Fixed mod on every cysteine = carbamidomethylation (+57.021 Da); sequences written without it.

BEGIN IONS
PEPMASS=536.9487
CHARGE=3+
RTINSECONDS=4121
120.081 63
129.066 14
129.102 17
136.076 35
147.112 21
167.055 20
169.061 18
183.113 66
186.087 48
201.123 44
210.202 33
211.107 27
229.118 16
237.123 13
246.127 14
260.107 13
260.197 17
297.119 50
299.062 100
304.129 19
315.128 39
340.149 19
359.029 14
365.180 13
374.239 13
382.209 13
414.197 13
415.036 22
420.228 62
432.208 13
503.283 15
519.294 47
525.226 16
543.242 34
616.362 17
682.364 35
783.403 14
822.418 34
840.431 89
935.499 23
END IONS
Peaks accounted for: [(147.11, "y1"), (260.20, "y2"), (420.23, "y3"), (519.29, "y4"), (682.36, "y5"), (783.40, "y6"), (840.43, "y7"), (229.12, "b2"), (543.24, "b5"), (129.10, "y1-H2O"), (822.42, "y7-H2O"), (935.50, "y8-H2O"), (211.11, "b2-H2O"), (340.15, "b3-H2O"), (525.23, "b5-H2O"), (201.12, "a2"), (186.09, "internal-GQ"), (260.11, "internal-VC"), (297.12, "internal-EGQ-H2O"), (315.13, "internal-EGQ"), (414.20, "internal-VEGQ"), (136.08, "imm Y")]
Possible sequences: {"EVEGQILGTYVCIK": "very high"}
Mods: only the fixed ones
Precursor error: +0.9 ppm
Matched intensity: 60%
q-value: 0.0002
Source protein: C4b-binding protein beta chain (C4BPB, P20851)
Position in protein: 38-51
Protein's organism: Homo sapiens
Neutral mass: 1607.824 Da

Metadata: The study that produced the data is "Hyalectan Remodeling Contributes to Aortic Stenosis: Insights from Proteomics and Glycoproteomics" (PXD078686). organism=Homo sapiens. The proteins were cleaved with trypsin. Fragment spectra were generated by HCD and measured on Q Exactive HF.